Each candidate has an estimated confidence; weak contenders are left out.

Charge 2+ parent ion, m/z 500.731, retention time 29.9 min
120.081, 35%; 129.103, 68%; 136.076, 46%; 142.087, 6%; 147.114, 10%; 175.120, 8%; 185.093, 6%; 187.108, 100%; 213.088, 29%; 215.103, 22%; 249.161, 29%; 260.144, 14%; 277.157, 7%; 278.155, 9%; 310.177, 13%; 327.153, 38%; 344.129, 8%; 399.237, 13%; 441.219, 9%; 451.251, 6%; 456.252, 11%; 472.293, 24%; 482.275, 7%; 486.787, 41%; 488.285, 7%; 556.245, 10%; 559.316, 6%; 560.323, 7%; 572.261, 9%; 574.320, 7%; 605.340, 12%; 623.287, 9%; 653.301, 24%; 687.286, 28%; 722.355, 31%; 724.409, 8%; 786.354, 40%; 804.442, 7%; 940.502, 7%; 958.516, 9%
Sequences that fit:
* DVVDM[Oxidation]FMK (moderate, 65%)
* DVVDMFM[Oxidation]K (very low, 30%)
Neutral mass: 999.447 Da
Interpreted peaks for the leading candidate: 120.081 is Imm-F; 129.103 is y1-H2O; 147.114 is y1; 187.108 is a2; 215.103 is b2; 260.144 is y2-H2O; 278.155 is y2; 572.261 is y4; 623.287 is y5-CH4SO; 687.286 is y5; 722.355 is y6-CH4SO; 786.354 is y6
Another precursor seems to contribute: YLKERNPVFSLPDMKY, charge 4, m/z 500.77; its peaks: 277.157 is b2; 310.177 is y2; 441.219 is y3; 556.245 is y4; 653.301 is y5; 804.442 is b6

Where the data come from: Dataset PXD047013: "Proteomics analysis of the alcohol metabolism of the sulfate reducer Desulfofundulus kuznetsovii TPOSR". Sample origin: Desulfofundulus sp. TPOSR. Experimental condition: strain: TPOSR (DSM 110707); genome: GCF_011393055.1; material: cells; treatment: lactate (20 mM) as electron donor; time: mid-exponential phase. enzyme=trypsin. Precursors were fragmented using HCD; instrument: Orbitrap Exploris 480.